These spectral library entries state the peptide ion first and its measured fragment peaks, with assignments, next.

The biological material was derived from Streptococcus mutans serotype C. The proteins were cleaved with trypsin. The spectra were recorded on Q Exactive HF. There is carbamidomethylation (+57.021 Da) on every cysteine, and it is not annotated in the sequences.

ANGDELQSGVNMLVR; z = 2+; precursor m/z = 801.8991
  '120.081': 61
  '129.102': 139
  '141.066': 28
  '143.118': 169
  '147.113': 56
  '169.061': 51 (b2-NH3)
  '171.113': 120
  '173.056': 54 (internal GD)
  '175.119': 193 (y1)
  '186.087': 122 (b2)
  '197.128': 41
  '198.088': 46
  '201.124': 50
  '203.066': 28
  '215.140': 25 (internal EL-CO)
  '216.683': 96
  '229.118': 24
  '242.150': 28 (internal LQ)
  '243.109': 63 (b3)
  '243.135': 62 (internal EL)
  '245.078': 66 (internal DE)
  '259.093': 45
  '269.125': 62
  '274.188': 70 (y2)
  '286.139': 100
  '287.098': 28 (internal NGD)
  '302.098': 85 (internal GDE)
  '303.671': 87
  '332.108': 26
  '340.127': 53 (b4-H2O)
  '341.110': 102 (b4-NH3)
  '358.135': 60 (b4)
  '381.104': 68
  '387.271': 86 (y3)
  '399.114': 44
  '424.145': 45
  '429.200': 27
  '452.141': 71
  '469.161': 79
  '470.149': 85 (b5-NH3)
  '506.256': 27
  '518.313': 68 (y4)
  '555.240': 58
  '563.276': 184
  '572.267': 50
  '583.234': 26 (b6-NH3)
  '600.253': 46
  '632.355': 217 (y5)
  '676.370': 93
  '677.364': 54
  '731.423': 73 (y6)
  '788.443': 438 (y7)
  '857.457': 27
  '875.475': 999 (y8)
  '985.523': 54 (y9-H2O)
  '986.510': 188 (y9-NH3)
  '1003.534': 771 (y9)
  '1078.538': 44
  '1116.616': 360 (y10)
  '1245.672': 129 (y11)
  '1246.657': 83
  '1360.672': 60
  '1399.689': 28 (y13-H2O)
  '1417.711': 117 (y13)
Estimated confidence: firm, 99%